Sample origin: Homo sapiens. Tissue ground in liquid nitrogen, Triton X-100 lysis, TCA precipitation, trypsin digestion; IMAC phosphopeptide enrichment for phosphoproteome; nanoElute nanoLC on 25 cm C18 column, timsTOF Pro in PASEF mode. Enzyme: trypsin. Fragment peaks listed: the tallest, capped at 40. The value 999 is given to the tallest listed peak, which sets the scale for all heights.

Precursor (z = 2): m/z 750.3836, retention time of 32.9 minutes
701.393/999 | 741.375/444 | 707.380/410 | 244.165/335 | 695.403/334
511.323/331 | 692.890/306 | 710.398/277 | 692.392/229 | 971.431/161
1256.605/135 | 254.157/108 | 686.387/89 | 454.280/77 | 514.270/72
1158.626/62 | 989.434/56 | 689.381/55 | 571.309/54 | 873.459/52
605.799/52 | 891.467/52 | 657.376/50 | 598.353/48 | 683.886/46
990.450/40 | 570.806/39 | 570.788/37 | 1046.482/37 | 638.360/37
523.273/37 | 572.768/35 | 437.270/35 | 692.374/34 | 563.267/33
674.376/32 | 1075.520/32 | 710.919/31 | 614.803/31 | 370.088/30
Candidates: {"RPSLPSS[Phospho]PSPGLPK": "strong"}
Error: -1.2 ppm
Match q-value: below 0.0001
Protein match: Transforming growth factor beta-1-induced transcript 1 protein (TGFB1I1, O43294)
Residues: 135-148
Neutral mass: 1498.753 Da
Residues whose order the peaks leave open: R1-P2, S3-L4, P5-S6, P10-L12, P13-K14
Assigned peaks:
701.393/999 "p-H3PO4 2+" | 741.375/444 "p-H2O 2+" | 707.380/410 "b7-H3PO4" | 244.165/335 "y2" | 695.403/334 "y7"
511.323/331 "y5" | 692.890/306 "?" | 710.398/277 "?" | 692.392/229 "?" | 971.431/161 "b9-H2O"
1256.605/135 "b12" | 254.157/108 "b2" | 686.387/89 "?" | 454.280/77 "b4" | 514.270/72 "?"
1158.626/62 "b12-H3PO4" | 989.434/56 "b9" | 689.381/55 "?" | 571.309/54 "?" | 873.459/52 "?"
605.799/52 "?" | 891.467/52 "b9-H3PO4" | 657.376/50 "?" | 598.353/48 "y6" | 683.886/46 "?"
990.450/40 "?" | 570.806/39 "?" | 570.788/37 "?" | 1046.482/37 "y10" | 638.360/37 "b6"
523.273/37 "b11-H3PO4 2+" | 572.768/35 "?" | 437.270/35 "?" | 692.374/34 "?" | 563.267/33 "b11-H2O 2+"
674.376/32 "?" | 1075.520/32 "?" | 710.919/31 "?" | 614.803/31 "y12-H2O 2+" | 370.088/30 "?"